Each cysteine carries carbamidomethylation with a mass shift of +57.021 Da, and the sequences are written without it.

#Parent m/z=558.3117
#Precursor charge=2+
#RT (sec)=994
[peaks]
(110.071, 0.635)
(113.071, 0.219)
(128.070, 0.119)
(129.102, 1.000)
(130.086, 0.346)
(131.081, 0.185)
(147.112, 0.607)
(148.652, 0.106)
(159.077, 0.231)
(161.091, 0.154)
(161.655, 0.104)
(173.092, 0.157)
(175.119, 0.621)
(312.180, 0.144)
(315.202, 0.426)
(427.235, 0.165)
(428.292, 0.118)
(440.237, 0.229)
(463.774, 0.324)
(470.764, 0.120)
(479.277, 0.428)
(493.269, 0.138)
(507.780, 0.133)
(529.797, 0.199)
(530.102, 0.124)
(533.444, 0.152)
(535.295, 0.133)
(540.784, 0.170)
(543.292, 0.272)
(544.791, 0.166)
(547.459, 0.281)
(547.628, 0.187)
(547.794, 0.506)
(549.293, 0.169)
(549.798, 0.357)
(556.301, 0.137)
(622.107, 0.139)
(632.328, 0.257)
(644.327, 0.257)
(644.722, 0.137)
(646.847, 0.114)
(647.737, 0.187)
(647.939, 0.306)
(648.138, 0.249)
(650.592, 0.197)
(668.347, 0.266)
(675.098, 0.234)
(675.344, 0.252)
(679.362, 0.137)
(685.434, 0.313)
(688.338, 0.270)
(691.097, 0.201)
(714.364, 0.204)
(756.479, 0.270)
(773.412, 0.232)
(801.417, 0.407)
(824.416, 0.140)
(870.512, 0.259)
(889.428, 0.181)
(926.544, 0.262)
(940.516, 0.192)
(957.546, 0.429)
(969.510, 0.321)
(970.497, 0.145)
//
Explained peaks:
129.102	y1-18
130.086	y1-17
131.081	a2
147.112	y1
159.077	b2
315.202	y3
428.292	y4
470.764	y9-17^2+
479.277	y9^2+
529.797	y10^2+
549.798	precursor-17^2+
685.434	y6
688.338	b7
756.479	y7
801.417	b8
870.512	y8
940.516	y9-17
957.546	y9
969.510	b10
Call: GTSNATRIPAK
Probability: 0.99
PTMs: none | Calculated mass: 1114.6095 Da | Precursor mass error: -0.6 ppm | Explained intensity: 40% | Source protein: Microtubule-associated protein tau (Mapt, P10637) | Observed mass: 1114.609 Da

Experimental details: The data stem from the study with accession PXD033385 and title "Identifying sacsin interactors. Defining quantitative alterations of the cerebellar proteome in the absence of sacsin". Species listed for the study: Homo sapiens and Mus musculus. Sample details: strain: C57BL/6; material: cerebellum; genotype: Sacs knockout; extract: whole tissue lysate (8 M urea); method: Orbitrap Exploris 480. Cleaved with trypsin. The fragmentation method was HCD.